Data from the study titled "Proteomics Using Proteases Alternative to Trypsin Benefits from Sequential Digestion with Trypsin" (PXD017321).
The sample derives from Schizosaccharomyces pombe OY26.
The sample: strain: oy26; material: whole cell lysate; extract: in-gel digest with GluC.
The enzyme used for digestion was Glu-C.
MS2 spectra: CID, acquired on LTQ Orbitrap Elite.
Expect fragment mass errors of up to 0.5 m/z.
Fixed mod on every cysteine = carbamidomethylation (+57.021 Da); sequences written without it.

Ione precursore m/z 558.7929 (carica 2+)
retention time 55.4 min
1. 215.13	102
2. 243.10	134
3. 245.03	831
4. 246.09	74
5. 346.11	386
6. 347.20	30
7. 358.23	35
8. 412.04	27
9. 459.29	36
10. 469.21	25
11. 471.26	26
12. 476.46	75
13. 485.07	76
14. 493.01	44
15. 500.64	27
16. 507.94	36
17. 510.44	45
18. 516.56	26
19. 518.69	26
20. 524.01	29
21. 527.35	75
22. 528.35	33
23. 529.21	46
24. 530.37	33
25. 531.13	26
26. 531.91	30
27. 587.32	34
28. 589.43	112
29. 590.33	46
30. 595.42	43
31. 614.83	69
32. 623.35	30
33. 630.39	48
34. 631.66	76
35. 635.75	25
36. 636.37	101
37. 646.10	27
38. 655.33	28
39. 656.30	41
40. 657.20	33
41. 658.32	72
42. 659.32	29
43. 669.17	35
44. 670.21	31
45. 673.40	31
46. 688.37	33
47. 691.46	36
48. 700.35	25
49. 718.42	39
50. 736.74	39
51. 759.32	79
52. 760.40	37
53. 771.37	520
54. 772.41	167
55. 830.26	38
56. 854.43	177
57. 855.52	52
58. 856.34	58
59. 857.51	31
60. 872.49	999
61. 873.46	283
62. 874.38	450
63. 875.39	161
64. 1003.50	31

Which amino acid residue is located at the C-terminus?
The residue is glutamate (E).

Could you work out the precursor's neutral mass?
Take the m/z, subtract 1.00728, multiply what remains by 2, and you get 1115.571 Da.

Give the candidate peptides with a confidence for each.
LEDTKAITPE
Posterior probability: 99%

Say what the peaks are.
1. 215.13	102 a2
2. 243.10	134 b2
3. 245.03	831 y2
4. 246.09	74 unknown
5. 346.11	386 y3
6. 347.20	30 unknown
7. 358.23	35 b3
8. 412.04	27 unknown
9. 459.29	36 unknown
10. 469.21	25 unknown
11. 471.26	26 unknown
12. 476.46	75 unknown
13. 485.07	76 unknown
14. 493.01	44 unknown
15. 500.64	27 unknown
16. 507.94	36 unknown
17. 510.44	45 unknown
18. 516.56	26 unknown
19. 518.69	26 unknown
20. 524.01	29 unknown
21. 527.35	75 unknown
22. 528.35	33 unknown
23. 529.21	46 unknown
24. 530.37	33 unknown
25. 531.13	26 unknown
26. 531.91	30 unknown
27. 587.32	34 b5
28. 589.43	112 unknown
29. 590.33	46 unknown
30. 595.42	43 unknown
31. 614.83	69 unknown
32. 623.35	30 unknown
33. 630.39	48 unknown
34. 631.66	76 unknown
35. 635.75	25 unknown
36. 636.37	101 unknown
37. 646.10	27 unknown
38. 655.33	28 unknown
39. 656.30	41 unknown
40. 657.20	33 unknown
41. 658.32	72 unknown
42. 659.32	29 unknown
43. 669.17	35 unknown
44. 670.21	31 unknown
45. 673.40	31 unknown
46. 688.37	33 unknown
47. 691.46	36 unknown
48. 700.35	25 unknown
49. 718.42	39 unknown
50. 736.74	39 unknown
51. 759.32	79 y7
52. 760.40	37 y7 13C
53. 771.37	520 b7
54. 772.41	167 b7 13C
55. 830.26	38 unknown
56. 854.43	177 b8-18
57. 855.52	52 unknown
58. 856.34	58 y8-18
59. 857.51	31 y8-18 13C
60. 872.49	999 b8
61. 873.46	283 b8 13C
62. 874.38	450 y8
63. 875.39	161 y8 13C
64. 1003.50	31 y9

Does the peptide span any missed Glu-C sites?
1 altogether: after E2.

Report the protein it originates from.
ATP-dependent 6-phosphofructokinase (pfk1, O42938), residues 318 to 327.

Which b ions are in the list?
b2, b3, b5, b7 and b8.